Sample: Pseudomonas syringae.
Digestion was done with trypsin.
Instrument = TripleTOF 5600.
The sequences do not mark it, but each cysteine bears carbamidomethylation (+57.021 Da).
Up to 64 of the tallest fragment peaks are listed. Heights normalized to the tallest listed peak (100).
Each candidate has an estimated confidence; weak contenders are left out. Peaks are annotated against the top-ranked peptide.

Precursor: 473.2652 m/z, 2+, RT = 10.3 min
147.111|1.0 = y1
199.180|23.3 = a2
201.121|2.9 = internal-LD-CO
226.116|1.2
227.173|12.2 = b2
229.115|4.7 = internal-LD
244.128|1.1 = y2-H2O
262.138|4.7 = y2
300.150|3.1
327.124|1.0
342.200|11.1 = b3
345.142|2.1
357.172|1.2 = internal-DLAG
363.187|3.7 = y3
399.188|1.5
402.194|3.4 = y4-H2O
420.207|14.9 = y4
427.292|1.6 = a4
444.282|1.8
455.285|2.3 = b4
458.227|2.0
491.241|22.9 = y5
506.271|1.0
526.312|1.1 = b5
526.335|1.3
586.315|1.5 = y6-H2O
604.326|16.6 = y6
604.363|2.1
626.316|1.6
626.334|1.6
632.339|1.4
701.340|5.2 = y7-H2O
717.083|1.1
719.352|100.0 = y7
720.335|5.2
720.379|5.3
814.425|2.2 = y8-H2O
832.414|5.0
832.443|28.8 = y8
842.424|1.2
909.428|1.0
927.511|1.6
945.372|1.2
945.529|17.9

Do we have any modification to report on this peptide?
No modification to report.

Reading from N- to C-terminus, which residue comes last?
The residue is lysine (K).

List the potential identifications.
LLDLAGTDK
Certainty: high

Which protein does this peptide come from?
Enamine deaminase RidA, house cleaning of reactive enamine intermediates, YjgF/YER057c/UK114 family (SAMN05444065_113126, A0AAQ1L9N1), residues 50 to 58 (other genes whose proteins hold it: 9).